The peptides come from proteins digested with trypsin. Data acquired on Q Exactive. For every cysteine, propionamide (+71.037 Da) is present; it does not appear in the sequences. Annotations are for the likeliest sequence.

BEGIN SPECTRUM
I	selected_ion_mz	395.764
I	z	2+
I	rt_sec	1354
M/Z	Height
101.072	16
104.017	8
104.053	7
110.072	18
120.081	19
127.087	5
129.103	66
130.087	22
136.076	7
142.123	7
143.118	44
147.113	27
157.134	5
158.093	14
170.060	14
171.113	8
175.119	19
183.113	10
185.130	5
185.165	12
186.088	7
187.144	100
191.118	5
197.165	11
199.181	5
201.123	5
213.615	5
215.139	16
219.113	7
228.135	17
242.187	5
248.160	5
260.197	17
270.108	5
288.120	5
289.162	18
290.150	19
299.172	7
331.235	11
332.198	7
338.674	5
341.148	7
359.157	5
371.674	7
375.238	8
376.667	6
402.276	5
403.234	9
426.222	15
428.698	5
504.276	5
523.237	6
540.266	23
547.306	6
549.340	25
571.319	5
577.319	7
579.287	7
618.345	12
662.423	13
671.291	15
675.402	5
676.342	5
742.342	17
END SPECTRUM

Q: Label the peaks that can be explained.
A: 147.11 [y1 +K]; 260.20 [y2 +L]; 331.24 [y3 +A]; 402.28 [y4 +A]; 549.34 [y5 +F]; 662.42 [y6 +I]; 242.19 [b2 +KI]; 129.10 [y1-H2O]; 130.09 [y1-NH3]; 120.08 [imm(F)]

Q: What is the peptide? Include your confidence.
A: KIFAALK
Estimated confidence: secure, 98%